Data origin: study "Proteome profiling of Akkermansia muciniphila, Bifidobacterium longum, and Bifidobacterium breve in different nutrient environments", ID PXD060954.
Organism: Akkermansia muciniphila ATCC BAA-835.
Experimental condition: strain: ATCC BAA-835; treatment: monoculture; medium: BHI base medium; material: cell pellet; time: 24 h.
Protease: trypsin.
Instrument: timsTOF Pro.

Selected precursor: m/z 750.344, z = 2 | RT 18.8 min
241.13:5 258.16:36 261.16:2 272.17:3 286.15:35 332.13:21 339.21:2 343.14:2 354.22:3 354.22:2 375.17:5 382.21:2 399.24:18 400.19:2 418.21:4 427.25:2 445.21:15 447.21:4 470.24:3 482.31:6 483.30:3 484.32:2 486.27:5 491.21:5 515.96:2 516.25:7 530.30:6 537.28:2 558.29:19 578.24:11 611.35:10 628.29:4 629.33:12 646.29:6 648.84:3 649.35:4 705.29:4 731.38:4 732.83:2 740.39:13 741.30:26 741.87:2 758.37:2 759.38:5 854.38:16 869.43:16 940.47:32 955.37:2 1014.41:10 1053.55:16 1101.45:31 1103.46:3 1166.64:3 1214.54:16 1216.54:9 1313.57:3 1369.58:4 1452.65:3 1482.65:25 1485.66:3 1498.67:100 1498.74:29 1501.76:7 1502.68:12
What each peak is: a2 = 258.16, y3 = 261.16, b2 = 286.15, b3 = 399.24, b4 = 486.27, y5 = 491.21, y6 = 578.24, b5-H2O = 628.29, b5 = 646.29, a6 = 731.38, y7 = 741.30, b6 = 759.38, y8 = 854.38, y9 = 1014.41, y10 = 1101.45, y11 = 1214.54
Suggested sequence: WVISC(+57.02)IYSDDGGK (very high)
Modified residues: carbamidomethylation on C5 | Molecular formula: C66H98N16O22S | Monoisotopic mass: 1498.6762 Da | Explained intensity: 34% | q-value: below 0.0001 | Protein: exo-alpha-sialidase (Amuc_0625, B2UPI5) | Organism: Akkermansia muciniphila | Precursor neutral mass: 1498.673 Da | Residues the ladder does not order: W1-V2, G11-K13
Looks chimeric with: AMEILAEEEPLPR/2 at m/z 749.38, with y2 = 272.17, b3 = 332.13, b4 = 445.21, y4 = 482.31, b5 = 558.29, y5 = 611.35, b6 = 629.33, y6 = 740.39, b7 = 758.37, y7 = 869.43, y8 = 940.47, y9 = 1053.55, y10 = 1166.64